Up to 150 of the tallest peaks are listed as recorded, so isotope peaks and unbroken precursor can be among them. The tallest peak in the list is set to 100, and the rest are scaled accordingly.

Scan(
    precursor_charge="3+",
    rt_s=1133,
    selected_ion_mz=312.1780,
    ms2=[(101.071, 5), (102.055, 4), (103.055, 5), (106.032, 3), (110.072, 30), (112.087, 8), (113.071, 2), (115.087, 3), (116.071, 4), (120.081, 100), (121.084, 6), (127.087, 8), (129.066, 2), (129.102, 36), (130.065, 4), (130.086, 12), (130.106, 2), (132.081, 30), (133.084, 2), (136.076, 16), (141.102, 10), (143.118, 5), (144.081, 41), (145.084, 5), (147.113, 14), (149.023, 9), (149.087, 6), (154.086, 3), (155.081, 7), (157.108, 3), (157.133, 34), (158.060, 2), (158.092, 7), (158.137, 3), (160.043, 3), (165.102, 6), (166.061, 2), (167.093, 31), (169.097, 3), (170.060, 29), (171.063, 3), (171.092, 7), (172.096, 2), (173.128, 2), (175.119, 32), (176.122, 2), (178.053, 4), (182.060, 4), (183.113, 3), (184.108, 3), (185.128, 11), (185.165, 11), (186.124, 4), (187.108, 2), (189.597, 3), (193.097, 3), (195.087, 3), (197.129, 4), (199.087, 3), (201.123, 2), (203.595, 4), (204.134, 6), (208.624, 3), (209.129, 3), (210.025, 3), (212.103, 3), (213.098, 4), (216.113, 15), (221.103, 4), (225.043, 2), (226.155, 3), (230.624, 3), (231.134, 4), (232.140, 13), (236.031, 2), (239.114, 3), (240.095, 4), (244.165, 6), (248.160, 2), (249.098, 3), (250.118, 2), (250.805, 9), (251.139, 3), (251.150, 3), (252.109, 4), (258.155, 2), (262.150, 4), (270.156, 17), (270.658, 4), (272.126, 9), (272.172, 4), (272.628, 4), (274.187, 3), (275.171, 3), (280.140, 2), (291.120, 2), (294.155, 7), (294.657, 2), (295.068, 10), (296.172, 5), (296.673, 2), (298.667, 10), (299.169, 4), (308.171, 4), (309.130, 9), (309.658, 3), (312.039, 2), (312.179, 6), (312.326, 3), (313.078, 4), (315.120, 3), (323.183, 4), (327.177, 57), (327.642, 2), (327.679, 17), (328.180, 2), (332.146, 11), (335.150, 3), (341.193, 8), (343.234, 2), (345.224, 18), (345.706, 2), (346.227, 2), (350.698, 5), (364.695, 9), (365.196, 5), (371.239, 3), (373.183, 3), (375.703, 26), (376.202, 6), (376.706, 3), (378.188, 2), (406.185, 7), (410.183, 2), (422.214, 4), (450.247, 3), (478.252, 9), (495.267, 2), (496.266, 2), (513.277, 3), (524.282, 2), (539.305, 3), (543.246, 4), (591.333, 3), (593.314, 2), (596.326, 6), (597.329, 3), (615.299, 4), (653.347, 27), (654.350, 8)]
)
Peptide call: LAPGGH(cam)LGR
Est. probability: 90%
Precursor mass error: -2.4 ppm
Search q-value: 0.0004
Precursor neutral mass: 933.512 Da
Order not fixed by the main ion series: L1-A2
Fragment annotation:
* 110.07 = immonium H
* 112.09 = immonium R-NH3
* 157.11 = y1-H2O
* 157.13 = a2
* 158.09 = y1-NH3
* 158.14 = a2 isotope
* 175.12 = y1
* 176.12 = y1 isotope
* 185.13 = b2
* 212.10 = internal PGG
* 232.14 = y2
* 250.81 = y7 3+
* 251.14 = y7 3+ isotope
* 270.16 = y4 2+
* 270.66 = y4 2+ isotope
* 298.67 = y5 2+
* 299.17 = y5 2+ isotope
* 309.13 = internal GGH(cam)
* 312.18 = precursor 3+
* 327.18 = y6 2+
* 327.68 = y6 2+ isotope
* 328.18 = y6 2+ 2nd isotope
* 345.22 = y3
* 346.23 = y3 isotope
* 375.70 = y7 2+
* 376.20 = y7 2+ isotope
* 376.71 = y7 2+ 2nd isotope
* 406.19 = internal PGGH(cam)
* 422.21 = internal GGH(cam)L
* 539.31 = y4
* 596.33 = y5
* 597.33 = y5 isotope
* 653.35 = y6
* 654.35 = y6 isotope

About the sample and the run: Species of origin: Macrostomum lignano. Protein cleavage by trypsin. Fragment spectra were generated by HCD and measured on Q Exactive.